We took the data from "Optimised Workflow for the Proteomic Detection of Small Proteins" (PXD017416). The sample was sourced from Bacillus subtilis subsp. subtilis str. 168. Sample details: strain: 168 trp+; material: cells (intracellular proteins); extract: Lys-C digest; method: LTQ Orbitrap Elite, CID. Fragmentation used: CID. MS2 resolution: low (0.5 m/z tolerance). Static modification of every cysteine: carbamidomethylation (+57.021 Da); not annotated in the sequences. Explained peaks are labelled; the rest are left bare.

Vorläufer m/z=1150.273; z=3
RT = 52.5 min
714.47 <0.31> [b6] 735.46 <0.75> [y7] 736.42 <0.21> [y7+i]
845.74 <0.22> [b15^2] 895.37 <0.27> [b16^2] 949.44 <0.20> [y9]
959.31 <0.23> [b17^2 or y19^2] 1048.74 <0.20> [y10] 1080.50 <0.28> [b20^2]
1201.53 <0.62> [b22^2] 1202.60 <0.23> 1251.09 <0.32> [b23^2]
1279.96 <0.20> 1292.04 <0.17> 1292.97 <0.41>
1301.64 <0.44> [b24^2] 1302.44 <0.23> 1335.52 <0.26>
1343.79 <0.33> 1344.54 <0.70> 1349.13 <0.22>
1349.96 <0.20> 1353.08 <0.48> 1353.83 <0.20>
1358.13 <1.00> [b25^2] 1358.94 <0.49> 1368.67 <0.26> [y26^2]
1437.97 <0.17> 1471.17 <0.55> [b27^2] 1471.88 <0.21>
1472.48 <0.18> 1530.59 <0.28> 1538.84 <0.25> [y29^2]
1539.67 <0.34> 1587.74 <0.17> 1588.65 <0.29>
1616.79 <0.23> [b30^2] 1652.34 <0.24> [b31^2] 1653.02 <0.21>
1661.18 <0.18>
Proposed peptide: RTDVLESRIYNIASAVQGGQIEVTIPEYAGAK
Est. probability: 90%
PTMs: none
Elemental formula: C151H246N42O50
Monoisotopic mass: 3447.7998 Da
Share of listed intensity explained: 52%
Protein: Putative uncharacterized protein YdcP (ydcP, P96633)
Protein positions: 36-67